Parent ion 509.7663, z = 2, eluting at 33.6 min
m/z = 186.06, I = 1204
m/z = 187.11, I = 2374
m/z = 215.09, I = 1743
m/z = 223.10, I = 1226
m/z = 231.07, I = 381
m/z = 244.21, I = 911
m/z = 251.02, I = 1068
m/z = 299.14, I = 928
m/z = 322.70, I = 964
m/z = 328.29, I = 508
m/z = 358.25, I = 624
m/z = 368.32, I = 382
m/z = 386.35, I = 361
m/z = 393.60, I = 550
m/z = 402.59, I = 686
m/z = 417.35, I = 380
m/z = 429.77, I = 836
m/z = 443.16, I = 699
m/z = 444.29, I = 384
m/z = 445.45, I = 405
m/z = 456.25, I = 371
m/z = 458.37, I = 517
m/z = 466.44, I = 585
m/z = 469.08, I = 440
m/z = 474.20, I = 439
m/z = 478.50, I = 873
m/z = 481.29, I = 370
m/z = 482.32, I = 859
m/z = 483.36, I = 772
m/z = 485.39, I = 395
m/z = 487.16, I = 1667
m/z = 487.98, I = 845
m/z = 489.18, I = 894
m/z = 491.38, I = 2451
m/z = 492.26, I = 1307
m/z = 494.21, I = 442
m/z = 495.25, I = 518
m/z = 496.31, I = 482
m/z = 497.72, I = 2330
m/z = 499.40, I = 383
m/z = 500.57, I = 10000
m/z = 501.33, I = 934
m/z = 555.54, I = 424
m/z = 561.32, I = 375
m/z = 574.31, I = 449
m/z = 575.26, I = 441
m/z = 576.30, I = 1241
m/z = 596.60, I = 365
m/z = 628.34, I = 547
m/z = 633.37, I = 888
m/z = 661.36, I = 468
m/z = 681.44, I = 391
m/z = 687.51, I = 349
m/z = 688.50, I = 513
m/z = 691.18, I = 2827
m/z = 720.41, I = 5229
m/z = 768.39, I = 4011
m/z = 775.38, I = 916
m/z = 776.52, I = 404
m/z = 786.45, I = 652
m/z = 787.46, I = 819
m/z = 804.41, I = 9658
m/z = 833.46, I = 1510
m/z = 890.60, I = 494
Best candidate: (+57.02)-AGISQFNPK, 0.70; else something else, 0.30
Fragment matches: y2 +PK 244.21 | y3 +N 358.25 | y5 +QF 633.37 | y6 +S 720.41 | y7 +I 833.46 | y7²⁺ 417.35 | y8 +G 890.60 | b2 +(+57.02)-AG 186.06 | b3 +I 299.14 | b4 +S 386.35 | b6 +QF 661.36 | b7 +N 775.38 | prec-H2O²⁺ 500.57 | b7 iso1 776.52

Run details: This one is from Staphylococcus aureus subsp. aureus str. Newman. Sample details: strain: Newman; material: cells; medium: chemically defined medium without methionine; treatment: methionine addition after methionine deprivation; dose: 10 mM methionine; time: 240 min after methionine addition; method: Orbitrap Elite, label-free. Protease: trypsin. Fragmentation = CID. Fragment tolerance: 0.5 m/z.